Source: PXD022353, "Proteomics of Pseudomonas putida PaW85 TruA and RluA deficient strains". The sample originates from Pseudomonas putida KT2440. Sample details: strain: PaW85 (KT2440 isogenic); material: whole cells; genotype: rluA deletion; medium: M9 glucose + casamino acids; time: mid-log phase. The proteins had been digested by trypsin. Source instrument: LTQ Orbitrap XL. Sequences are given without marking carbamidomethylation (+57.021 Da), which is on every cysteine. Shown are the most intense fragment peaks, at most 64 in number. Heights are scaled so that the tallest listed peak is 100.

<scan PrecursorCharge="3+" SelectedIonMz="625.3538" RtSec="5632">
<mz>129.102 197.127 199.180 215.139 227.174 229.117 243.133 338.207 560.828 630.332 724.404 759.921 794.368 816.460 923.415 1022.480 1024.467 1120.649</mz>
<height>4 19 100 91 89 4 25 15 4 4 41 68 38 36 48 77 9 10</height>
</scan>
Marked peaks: 129.10 is y1-18, 199.18 is int(II-28), 215.14 is a2, 227.17 is int(II), 243.13 is b2, 338.21 is b3-18, 560.83 is y10^2, 724.40 is y14^2, 759.92 is y15^2, 816.46 is y16^2, 1120.65 is y10
Proposed peptide: EIIAGNGVGPNKDHVLLK - 60%
Measured neutral mass: 1873.040 Da